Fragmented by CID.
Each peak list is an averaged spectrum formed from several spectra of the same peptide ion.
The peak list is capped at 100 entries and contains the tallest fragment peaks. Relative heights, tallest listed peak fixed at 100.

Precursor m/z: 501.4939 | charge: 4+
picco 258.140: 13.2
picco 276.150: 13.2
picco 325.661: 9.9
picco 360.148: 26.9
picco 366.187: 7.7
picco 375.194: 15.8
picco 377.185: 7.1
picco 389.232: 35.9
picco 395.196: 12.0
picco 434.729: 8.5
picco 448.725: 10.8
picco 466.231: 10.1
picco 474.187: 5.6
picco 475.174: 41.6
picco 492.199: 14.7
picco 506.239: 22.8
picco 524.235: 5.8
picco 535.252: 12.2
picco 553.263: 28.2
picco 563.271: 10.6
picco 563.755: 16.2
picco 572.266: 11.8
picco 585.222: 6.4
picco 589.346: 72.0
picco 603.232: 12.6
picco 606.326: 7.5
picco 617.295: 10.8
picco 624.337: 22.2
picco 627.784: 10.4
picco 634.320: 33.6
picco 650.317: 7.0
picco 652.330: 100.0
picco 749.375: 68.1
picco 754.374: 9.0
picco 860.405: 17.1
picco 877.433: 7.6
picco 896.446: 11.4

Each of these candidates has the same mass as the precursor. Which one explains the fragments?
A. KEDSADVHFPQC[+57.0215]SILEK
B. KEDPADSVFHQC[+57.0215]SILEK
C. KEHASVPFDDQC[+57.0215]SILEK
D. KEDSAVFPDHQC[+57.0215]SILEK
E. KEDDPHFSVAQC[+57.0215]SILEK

C
Match counts for b and y ions: 9 for A, 9 for B, 16 for C, 10 for D and 9 for E.

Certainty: very strong, 99%
What each peak is:
276.150  y2
389.232  y3
589.346  y5
877.433  y7
258.140  b2
395.196  b3
466.231  b4
553.263  b5
652.330  b6
749.375  b7
375.194  b7^2
896.446  b8
448.725  b8^2
506.239  b9^2
563.755  b10^2
627.784  b11^2
860.405  y7-NH3
377.185  b3-H2O
535.252  b5-H2O
634.320  b6-H2O
366.187  b7-H2O^2
624.337  a6
360.148  internal-PFD
475.174  internal-PFDD
603.232  internal-PFDDQ